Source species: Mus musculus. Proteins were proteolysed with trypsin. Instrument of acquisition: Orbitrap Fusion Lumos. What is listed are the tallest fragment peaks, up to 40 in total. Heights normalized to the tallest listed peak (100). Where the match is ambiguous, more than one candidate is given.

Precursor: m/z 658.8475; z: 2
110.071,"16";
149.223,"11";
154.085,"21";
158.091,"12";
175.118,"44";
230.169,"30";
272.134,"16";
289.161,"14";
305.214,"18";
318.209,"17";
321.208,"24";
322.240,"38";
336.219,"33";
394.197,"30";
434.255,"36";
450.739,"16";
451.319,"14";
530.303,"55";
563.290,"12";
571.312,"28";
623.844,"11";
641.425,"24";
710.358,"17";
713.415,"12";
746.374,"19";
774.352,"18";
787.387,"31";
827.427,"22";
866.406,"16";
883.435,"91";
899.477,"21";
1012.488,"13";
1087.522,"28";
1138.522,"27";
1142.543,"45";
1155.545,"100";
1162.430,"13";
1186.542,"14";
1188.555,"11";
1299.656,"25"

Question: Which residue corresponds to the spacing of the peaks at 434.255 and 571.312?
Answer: It works out to 137.057, which fits histidine (H) (residue mass 137.059).

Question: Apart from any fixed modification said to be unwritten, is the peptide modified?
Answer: Yes. The peptide carries the following: a TMTpro tag on the N-terminus.

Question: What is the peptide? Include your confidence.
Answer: [TMTpro]-EHSELQNR (near certain)

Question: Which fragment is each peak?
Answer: 110.071 = imm(H), 158.091 = y1-17, 175.118 = y1, 272.134 = y2-17, 289.161 = y2, 305.214 = tag ion, 394.197 = b4(2+), 434.255 = b1, 450.739 = b5(2+), 530.303 = y4, 571.312 = b2, 746.374 = y6, 787.387 = b4, 866.406 = y7-17, 883.435 = y7

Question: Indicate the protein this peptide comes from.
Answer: B-cell receptor-associated protein 29 (Bcap29, Q61334), residues 224 to 231.